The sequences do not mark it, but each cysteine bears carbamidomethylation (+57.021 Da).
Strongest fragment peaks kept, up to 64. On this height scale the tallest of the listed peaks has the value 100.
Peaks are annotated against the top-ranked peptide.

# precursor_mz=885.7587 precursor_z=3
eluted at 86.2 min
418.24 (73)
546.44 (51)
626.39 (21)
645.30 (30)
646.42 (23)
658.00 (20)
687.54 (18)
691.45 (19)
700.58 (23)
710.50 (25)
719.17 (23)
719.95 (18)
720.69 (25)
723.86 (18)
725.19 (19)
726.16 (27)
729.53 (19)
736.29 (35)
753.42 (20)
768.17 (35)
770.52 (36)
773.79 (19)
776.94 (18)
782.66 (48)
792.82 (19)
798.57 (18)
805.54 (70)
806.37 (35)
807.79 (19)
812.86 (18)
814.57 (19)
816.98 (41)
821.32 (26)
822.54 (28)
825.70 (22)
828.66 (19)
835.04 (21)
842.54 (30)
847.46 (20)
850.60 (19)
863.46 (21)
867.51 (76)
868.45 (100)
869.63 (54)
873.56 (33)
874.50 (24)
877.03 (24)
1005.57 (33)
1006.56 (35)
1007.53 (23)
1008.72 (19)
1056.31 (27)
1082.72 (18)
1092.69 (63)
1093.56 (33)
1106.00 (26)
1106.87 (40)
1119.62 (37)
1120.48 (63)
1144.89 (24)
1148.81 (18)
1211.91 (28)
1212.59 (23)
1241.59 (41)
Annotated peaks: 418.24: y4 | 546.44: y5 | 645.30: y6 | 805.54: y7 | 1005.57: y9 | 1092.69: y10 | 1106.87: b11 | 726.16: b15++ | 782.66: b16++ | 1119.62: b22++ | 806.37: y7 isotope | 1093.56: y10 isotope
Possible identities: {"AEGSLLHAIDVGDDGLSLSCVQGGER": "high"}
Modifications: only the fixed ones
Formula: C109H179N33O42S
Precursor mass error: -2.4 ppm
Share of listed intensity explained: 27%
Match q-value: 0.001
From protein: Lipoprotein (MXAN_3102, Q1D7R8)
Species: Myxococcus xanthus
Measured neutral mass: 2654.254 Da
Residues the ladder does not order: A1-V11, G12-G15, L18-S19, G23-R26

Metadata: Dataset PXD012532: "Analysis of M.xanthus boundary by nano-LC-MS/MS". Taxonomy: Myxococcus xanthus DK 1622. The sample: strain: DK1622; material: colony cells from interaction zone; medium: CTT agar (1.5%); pairing: wild type with wild type (non-boundary); genotype: wild type. Cleavage enzyme: trypsin. Note that the data were acquired on LTQ Orbitrap Velos with CID fragmentation. Fragment tolerance: 0.5 m/z.